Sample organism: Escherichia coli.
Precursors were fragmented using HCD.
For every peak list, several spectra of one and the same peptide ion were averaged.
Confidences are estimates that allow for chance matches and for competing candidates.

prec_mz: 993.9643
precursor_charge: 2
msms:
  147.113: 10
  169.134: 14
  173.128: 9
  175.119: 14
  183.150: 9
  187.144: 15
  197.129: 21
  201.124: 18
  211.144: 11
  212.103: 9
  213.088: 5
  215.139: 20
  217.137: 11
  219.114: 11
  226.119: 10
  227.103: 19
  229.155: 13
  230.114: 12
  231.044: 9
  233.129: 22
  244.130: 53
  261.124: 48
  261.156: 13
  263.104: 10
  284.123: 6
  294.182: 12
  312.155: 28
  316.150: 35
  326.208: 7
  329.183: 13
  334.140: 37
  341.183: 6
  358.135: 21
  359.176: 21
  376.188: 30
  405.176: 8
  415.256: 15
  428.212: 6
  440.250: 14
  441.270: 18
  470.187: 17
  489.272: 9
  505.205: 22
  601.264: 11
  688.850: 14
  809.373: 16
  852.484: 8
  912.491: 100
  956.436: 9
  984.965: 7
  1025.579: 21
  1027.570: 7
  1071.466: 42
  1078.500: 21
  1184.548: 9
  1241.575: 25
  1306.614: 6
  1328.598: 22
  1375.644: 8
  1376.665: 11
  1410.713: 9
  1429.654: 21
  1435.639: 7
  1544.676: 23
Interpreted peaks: 147.113 y1 +K | 809.373 y7 | 1071.466 y9 +FD | 1184.548 y10 +I | 1241.575 y11 +G | 1328.598 y12 +S | 1429.654 y13 +T | 1544.676 y14 +D | 215.139 b2 +IT | 197.129 b2-18 | 312.155 b3-18 | 187.144 a2 | 984.965 precursor-18^2+ | 376.188 IFD internal
Peptide matches:
- ITDIDTSGIFDSDDMTIK (prob. 99%)
Explained intensity: 26%
Bond coverage: 9 of 17
Order not shown by the fragments: I1-T2, D3-I4, F10-D11, S12-I17